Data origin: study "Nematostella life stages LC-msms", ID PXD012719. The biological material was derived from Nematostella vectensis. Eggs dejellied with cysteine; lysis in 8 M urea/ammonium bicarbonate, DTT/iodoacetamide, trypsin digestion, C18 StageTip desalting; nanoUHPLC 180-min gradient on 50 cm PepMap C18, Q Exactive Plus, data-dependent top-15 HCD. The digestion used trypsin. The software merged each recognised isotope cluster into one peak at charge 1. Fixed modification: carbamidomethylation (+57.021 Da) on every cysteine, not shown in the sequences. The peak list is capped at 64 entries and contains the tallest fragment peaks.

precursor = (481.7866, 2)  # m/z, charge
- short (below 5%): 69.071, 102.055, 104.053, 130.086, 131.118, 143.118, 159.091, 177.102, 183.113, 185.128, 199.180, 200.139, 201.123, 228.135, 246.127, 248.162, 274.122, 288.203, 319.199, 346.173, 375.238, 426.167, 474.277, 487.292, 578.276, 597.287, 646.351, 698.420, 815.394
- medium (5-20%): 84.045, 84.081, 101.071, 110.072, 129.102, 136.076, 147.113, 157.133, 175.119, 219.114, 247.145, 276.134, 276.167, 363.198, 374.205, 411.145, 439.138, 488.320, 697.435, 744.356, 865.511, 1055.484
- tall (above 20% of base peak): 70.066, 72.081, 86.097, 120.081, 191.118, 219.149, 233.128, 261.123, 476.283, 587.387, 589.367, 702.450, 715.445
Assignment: PYILISTR - secure, 99%
Modified residues: none | Matched intensity: 49% | Protein match: GTP cyclohydrolase 1 feedback regulatory protein (NEMVEDRAFT_v1g194136, A7SW52) | Position in protein: 2-9 | Observed mass: 961.559 Da
Peak labels:
  70.066 immonium P
  86.097 immonium L/I
  136.076 immonium Y
  175.119 y1
  183.113 int(IS-H2O)
  201.123 int(IS)
  233.128 a2
  261.123 b2
  276.167 y2
  346.173 y3-NH3
  363.198 y3
  374.205 b3
  476.283 y4
  487.292 b4
  589.367 y5
  702.450 y6
  865.511 y7